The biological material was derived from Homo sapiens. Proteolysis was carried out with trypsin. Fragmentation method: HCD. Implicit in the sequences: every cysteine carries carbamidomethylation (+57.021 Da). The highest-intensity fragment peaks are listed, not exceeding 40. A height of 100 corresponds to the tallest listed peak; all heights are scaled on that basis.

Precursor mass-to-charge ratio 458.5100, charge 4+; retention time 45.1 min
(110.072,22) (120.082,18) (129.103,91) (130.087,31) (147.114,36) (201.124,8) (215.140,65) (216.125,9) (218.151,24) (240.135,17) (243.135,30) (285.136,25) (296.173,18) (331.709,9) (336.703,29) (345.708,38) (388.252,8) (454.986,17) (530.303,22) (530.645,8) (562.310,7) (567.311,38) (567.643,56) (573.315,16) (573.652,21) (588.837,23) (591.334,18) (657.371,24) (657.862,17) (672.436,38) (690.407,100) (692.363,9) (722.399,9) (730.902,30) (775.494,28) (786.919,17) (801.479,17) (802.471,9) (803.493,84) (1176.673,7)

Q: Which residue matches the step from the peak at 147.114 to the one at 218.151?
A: For a gap of 71.037, the match is alanine (A), with residue mass 71.037.

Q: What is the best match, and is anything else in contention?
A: IEKFHSQLMRLMVAK
Certainty: very high
Competing matches: none in contention

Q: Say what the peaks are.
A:
147.114 y1
218.151 y2
1176.673 y10
588.837 y10²⁺
657.371 y11²⁺
730.902 y12²⁺
530.303 y13³⁺
573.315 y14³⁺
243.135 b2
562.310 b14³⁺
129.103 y1-H2O
130.087 y1-NH3
201.124 y2-NH3
216.125 y4-NH3²⁺
215.140 a2
110.072 imm. H
120.082 imm. F
573.652 y14³⁺ iso1

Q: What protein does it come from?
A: Signal recognition particle 9 kDa protein (SRP9, P49458), residues 62 to 76.

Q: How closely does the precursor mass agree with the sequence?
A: theoretical_mz=458.5075; error=+5.5 ppm.

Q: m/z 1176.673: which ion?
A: m/z 1176.673 corresponds to y10, i.e. the last 10 residues (SQLMRLMVAK), charge 1+.